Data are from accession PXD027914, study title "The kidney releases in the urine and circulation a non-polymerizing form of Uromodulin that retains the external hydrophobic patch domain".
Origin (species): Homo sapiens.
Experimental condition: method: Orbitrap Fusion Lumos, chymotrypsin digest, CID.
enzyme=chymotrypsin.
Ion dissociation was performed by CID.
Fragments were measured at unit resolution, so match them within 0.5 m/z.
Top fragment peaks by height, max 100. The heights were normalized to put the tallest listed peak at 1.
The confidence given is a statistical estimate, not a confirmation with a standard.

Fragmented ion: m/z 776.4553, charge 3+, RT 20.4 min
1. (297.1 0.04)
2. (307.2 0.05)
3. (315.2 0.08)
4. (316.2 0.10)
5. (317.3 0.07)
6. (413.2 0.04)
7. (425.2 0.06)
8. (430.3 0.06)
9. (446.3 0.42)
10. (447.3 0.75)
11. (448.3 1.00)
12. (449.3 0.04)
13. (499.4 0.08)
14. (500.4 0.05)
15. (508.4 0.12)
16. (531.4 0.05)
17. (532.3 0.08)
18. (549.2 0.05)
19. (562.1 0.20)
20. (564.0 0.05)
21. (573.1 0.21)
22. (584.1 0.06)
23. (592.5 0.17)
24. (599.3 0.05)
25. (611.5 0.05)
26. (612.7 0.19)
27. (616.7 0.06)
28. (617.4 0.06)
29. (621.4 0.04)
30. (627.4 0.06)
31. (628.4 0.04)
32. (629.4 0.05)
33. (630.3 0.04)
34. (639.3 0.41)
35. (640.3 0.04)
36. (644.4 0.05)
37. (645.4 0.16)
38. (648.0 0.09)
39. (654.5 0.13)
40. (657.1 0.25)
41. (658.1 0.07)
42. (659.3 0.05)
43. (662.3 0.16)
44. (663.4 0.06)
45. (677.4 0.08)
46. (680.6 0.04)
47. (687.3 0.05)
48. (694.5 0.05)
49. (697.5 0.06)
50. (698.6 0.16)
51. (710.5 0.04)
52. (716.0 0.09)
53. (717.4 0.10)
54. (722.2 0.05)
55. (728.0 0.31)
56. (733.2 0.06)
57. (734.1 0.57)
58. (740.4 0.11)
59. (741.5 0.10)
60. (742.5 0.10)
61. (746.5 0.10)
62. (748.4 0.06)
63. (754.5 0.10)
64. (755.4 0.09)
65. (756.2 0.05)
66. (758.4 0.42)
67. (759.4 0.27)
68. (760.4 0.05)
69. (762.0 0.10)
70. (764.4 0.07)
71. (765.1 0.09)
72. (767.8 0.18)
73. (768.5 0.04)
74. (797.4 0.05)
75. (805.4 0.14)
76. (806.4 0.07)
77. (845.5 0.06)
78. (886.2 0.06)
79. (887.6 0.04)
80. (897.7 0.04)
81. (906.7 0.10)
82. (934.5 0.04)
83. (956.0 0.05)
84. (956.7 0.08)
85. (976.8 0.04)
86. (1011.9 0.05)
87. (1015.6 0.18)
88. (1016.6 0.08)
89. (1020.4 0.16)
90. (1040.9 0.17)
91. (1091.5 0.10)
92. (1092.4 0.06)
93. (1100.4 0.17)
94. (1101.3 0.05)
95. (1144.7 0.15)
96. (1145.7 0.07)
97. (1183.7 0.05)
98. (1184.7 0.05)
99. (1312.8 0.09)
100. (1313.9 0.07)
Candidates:
1) KC[Carbamidomethyl]KVSNKGLPAPIEKTISKTK	0.99
Chemical formula: C102H183N29O30S
Bonds covered: 13 of 20
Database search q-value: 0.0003
Measured neutral mass: 2326.344 Da
Cleavage: one end was not made by the enzyme
Assigned peaks:
677.4	y6
805.4	y7
934.5	y8
1144.7	y10
573.1	y10++
1312.8	y12
657.1	y12++
906.7	y17++
1020.4	y19++
1100.4	y20++
734.1	y20+++
717.4	b6
845.5	b7
1015.6	b9
1183.7	b11
592.5	b11++
697.5	b13++
762.0	b14++
976.8	b18++
1040.9	b19++
728.0	b20+++
446.3	y4-NH3
648.0	y12-H2O++
508.4	b9++ or b14+++
806.4	y7 isotope
1016.6	b9 isotope
1145.7	y10 isotope
1184.7	b11 isotope
1313.9	y12 isotope